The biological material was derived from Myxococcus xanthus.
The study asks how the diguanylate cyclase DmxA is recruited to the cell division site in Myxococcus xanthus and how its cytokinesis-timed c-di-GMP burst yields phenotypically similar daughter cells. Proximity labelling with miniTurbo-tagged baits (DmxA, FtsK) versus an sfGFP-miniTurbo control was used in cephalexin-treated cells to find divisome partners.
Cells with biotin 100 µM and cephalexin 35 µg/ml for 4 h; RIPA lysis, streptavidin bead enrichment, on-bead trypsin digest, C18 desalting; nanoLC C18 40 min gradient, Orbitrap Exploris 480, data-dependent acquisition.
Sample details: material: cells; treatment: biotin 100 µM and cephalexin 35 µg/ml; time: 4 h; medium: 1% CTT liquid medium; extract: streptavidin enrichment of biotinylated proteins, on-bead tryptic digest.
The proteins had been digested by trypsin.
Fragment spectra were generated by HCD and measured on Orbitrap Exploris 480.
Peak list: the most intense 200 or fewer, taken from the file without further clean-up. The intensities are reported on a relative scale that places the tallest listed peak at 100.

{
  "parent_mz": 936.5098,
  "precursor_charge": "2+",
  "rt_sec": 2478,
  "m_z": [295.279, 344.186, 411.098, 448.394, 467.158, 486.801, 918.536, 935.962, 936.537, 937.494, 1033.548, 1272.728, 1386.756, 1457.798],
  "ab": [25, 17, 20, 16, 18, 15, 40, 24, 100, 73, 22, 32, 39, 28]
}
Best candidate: TELAANK(bio)ADILAFLR
How sure: 40%
Neutral mass: 1871.005 Da
Matched peaks:
- b3, 344.186
- y8, 918.536
- y9, 1272.728
- y10, 1386.756
- y11, 1457.798